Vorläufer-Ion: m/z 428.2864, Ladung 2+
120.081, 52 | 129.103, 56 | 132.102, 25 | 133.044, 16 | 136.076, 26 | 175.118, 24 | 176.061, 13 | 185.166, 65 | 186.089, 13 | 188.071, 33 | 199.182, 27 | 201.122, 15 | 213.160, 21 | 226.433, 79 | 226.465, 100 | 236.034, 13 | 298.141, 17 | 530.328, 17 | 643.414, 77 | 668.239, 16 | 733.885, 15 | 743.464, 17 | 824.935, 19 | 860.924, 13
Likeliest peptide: VLLELLR
Conf.: uncertain
Alternative assignments: VLLEILR (uncertain)
The I/L forms fit the peaks equally well.
Precursor neutral mass: 854.558 Da
Matched peaks for the first candidate:
| m/z | ion |
|---|---|
| 175.118 | y1+ |
| 185.166 | a2+ |
| 213.160 | b2+ |
| 530.328 | y4+ |
| 643.414 | y5+ |

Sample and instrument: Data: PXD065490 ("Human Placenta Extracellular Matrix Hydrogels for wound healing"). The sample material stems from Homo sapiens. Sample conditions: material: decellularized placental extracellular matrix. The sample was digested using trypsin. Acquisition instrument: Orbitrap Exploris 480.